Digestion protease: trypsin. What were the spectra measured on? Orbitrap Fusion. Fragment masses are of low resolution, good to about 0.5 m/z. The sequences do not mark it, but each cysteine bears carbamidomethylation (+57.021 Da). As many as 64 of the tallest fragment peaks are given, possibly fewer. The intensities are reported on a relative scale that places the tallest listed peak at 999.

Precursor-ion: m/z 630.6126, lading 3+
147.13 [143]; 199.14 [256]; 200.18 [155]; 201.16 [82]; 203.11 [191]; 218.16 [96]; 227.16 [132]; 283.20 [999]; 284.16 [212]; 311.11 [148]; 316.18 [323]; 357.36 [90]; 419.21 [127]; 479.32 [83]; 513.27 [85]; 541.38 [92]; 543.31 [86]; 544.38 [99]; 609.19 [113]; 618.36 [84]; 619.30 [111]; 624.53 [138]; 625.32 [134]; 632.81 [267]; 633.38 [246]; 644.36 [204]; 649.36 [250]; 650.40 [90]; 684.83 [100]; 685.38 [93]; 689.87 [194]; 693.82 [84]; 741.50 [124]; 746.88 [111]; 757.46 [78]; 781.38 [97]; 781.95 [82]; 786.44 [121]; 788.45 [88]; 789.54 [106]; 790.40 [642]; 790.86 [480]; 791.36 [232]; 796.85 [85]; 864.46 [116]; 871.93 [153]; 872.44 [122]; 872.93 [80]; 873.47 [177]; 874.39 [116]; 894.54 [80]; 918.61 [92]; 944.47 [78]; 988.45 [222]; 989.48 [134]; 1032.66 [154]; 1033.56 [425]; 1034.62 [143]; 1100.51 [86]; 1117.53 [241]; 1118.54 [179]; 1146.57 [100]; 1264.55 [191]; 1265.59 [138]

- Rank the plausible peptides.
  FYSDLFEDSHTESNAK [0.99]

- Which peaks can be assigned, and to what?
    147.13 y1+
  218.16 y2+
  419.21 y4+
  649.36 y6+
  786.44 y7+
  873.47 y8+
  988.45 y9+
  1117.53 y10+
  1264.55 y11+
  632.81 y11++
  746.88 y13++
  790.40 y14++
  871.93 y15++
  311.11 b2+
  513.27 b4+
  1100.51 y10-NH3+
  283.20 a2+
  650.40 y6+ M+1
  874.39 y8+ M+1
  989.48 y9+ M+1
  1118.54 y10+ M+1
  1265.59 y11+ M+1

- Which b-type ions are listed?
  b2 and b4.

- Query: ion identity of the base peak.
  You are looking at a2+ at m/z 283.20, which corresponds to the first 2 residues (FY), charge 1+, minus CO.

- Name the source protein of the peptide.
  Aspartyl/glutamyl-tRNA(Asn/Gln) amidotransferase subunit B (gatB, A9A1C9), residues 319 to 334.

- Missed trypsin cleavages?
  No.